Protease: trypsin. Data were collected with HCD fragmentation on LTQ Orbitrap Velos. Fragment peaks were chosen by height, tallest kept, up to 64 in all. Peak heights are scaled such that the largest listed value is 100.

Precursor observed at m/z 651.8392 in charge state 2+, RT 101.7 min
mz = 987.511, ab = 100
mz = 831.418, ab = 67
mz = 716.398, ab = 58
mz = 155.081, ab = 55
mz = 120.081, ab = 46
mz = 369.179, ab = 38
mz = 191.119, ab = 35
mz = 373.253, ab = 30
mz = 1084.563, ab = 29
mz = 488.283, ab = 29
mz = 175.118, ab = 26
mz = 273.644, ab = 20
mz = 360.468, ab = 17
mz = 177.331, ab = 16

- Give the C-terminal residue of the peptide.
  Arginine, R.

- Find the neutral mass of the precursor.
  1301.664 Da, from (m/z − 1.00728) × 2.

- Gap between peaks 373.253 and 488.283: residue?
  A difference of 115.030 is observed; it matches aspartate (D), residue mass 115.027.

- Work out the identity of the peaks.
  175.118  y1
373.253  y3
488.283  y4
716.398  y6
831.418  y7
987.511  y9
1084.563  y10
191.119  a2
155.081  PG internal
369.179  PGVD internal
120.081  Imm-F

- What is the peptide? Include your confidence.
  AFPGVDLDDVVR
Match probability: 99%

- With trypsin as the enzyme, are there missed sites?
  None present.

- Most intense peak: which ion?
  m/z 987.511 represents y9, namely the last 9 residues (GVDLDDVVR), charge 1+.

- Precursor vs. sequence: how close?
  Compared with the calculated m/z (651.8381), the error amounts to +1.7 ppm.